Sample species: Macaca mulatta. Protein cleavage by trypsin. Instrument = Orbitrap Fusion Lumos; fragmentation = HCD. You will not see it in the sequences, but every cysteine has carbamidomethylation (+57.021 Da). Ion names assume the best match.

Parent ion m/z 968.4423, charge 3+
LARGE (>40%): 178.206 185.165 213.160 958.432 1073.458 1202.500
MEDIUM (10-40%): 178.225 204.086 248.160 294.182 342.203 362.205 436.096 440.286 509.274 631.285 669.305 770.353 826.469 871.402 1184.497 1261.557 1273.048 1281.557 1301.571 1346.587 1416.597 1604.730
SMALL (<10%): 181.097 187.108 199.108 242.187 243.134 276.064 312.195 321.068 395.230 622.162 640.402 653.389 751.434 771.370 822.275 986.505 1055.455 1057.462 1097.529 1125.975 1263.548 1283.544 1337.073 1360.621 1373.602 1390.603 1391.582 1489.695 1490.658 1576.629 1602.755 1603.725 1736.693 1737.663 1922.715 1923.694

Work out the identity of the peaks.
[(248.160, "y2"), (362.205, "y3"), (509.274, "y4"), (669.305, "y5"), (770.353, "y6"), (871.402, "y7"), (958.432, "y8"), (1073.458, "y9"), (1202.500, "y10"), (1301.571, "y11"), (1416.597, "y12"), (1576.629, "y13"), (1922.715, "y16"), (1125.975, "y19^2+"), (1281.557, "y22^2+"), (213.160, "b2"), (342.203, "b3"), (653.389, "b6"), (1602.755, "b14"), (1055.455, "y9-H2O"), (1184.497, "y10-H2O"), (1273.048, "y22-NH3^2+"), (1337.073, "y23-H2O^2+"), (185.165, "a2"), (181.097, "internal-PT-H2O"), (199.108, "internal-PT"), (242.187, "internal-LK"), (243.134, "internal-LE"), (276.064, "internal-CD"), (294.182, "internal-PTL-H2O"), (312.195, "internal-PTL"), (321.068, "internal-CC"), (436.096, "internal-CCD"), (440.286, "internal-PTLK"), (640.402, "internal-PTLKSL")]

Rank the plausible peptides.
VLEPTLKSLGECCDVEDSTTCFNTK, probability 99%

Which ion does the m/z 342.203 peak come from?
m/z 342.203 = b3; the first 3 residues (VLE), charge 1+.